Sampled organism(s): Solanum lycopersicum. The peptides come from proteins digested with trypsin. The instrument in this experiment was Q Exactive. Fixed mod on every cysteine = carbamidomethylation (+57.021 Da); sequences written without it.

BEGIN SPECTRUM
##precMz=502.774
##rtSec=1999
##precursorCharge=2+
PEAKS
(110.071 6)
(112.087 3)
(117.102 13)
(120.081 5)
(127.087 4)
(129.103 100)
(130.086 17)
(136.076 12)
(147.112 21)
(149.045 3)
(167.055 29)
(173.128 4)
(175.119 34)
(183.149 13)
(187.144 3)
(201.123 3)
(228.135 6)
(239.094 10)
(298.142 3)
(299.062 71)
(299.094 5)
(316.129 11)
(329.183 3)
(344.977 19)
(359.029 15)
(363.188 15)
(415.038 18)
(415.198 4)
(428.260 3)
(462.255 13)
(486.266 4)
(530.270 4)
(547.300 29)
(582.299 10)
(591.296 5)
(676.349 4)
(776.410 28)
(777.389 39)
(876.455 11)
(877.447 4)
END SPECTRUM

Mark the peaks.
- y1+, 147.112
- y3+, 363.188
- y4+, 462.255
- y5+, 591.296
- y6+, 777.389
- y7+, 876.455
- y1-H2O+, 129.103
- y1-NH3+, 130.086
- internal VWE, 415.198

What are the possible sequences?
* KVWEVSEK (firm)

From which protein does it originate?
NADPH-protochlorophyllide oxidoreductase (LOC101248079, A0A3Q7J565), residues 385 to 392 (other genes whose proteins hold it: 3).

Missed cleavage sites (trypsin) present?
Cleavage was missed after K1, for a total of 1.